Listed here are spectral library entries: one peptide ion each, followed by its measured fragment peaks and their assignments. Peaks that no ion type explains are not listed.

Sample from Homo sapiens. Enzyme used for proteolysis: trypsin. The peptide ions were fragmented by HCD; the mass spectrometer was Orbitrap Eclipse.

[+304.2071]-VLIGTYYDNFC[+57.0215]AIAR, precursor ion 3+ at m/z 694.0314
    Peak: 120.081, Intensity: 12.3 = imm. F
    Peak: 136.076, Intensity: 100.0 = imm. Y
    Peak: 158.092, Intensity: 7.8 = y1-NH3
    Peak: 175.119, Intensity: 48.7 = y1
    Peak: 246.156, Intensity: 14.3 = y2
    Peak: 305.214, Intensity: 32.1 = intact tag
    Peak: 376.288, Intensity: 15.3 = a1
    Peak: 404.283, Intensity: 61.7 = b1
    Peak: 430.277, Intensity: 15.6 = y4
    Peak: 517.367, Intensity: 84.1 = b2
    Peak: 590.308, Intensity: 25.0 = y5
    Peak: 630.451, Intensity: 34.6 = b3
    Peak: 687.472, Intensity: 28.1 = b4
    Peak: 737.376, Intensity: 12.4 = y6
    Peak: 770.509, Intensity: 25.7 = b5-H2O
    Peak: 788.520, Intensity: 22.6 = b5
    Peak: 851.418, Intensity: 26.6 = y7
    Peak: 949.419, Intensity: 7.9 = y8-NH3
    Peak: 966.445, Intensity: 25.9 = y8
    Peak: 1129.507, Intensity: 23.4 = y9
ID confidence: high, 99%

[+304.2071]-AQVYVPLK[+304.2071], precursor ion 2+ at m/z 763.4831
    Peak: 136.075, Intensity: 19.9 = imm. Y
    Peak: 305.213, Intensity: 31.2 = intact tag
    Peak: 348.255, Intensity: 17.1 = a1
    Peak: 376.250, Intensity: 61.7 = b1
    Peak: 451.318, Intensity: 74.6 = y1
    Peak: 476.313, Intensity: 6.6 = a2
    Peak: 504.308, Intensity: 47.8 = b2
    Peak: 564.403, Intensity: 8.1 = y2
    Peak: 575.383, Intensity: 6.6 = a3
    Peak: 603.376, Intensity: 40.1 = b3
    Peak: 661.454, Intensity: 100.0 = y3
    Peak: 760.524, Intensity: 7.5 = y4
    Peak: 766.438, Intensity: 53.3 = b4
    Peak: 837.513, Intensity: 8.4 = a5
    Peak: 865.508, Intensity: 23.8 = b5
    Peak: 923.589, Intensity: 6.3 = y5
ID confidence: high, 99%

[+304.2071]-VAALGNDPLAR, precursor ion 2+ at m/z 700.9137
    Peak: 158.092, Intensity: 3.6 = y1-NH3
    Peak: 175.119, Intensity: 18.9 = y1
    Peak: 229.129, Intensity: 5.2 = y2-NH3
    Peak: 282.181, Intensity: 5.2 = int. PLA
    Peak: 305.214, Intensity: 26.8 = intact tag
    Peak: 342.214, Intensity: 2.9 = y3-NH3
    Peak: 376.288, Intensity: 7.0 = a1
    Peak: 404.283, Intensity: 13.1 = b1
    Peak: 439.266, Intensity: 7.8 = y4-NH3
    Peak: 456.293, Intensity: 100.0 = y4
    Peak: 475.320, Intensity: 8.0 = b2
    Peak: 546.357, Intensity: 9.5 = b3
    Peak: 659.442, Intensity: 4.4 = b4
    Peak: 945.532, Intensity: 8.5 = b7
ID confidence: high, 99%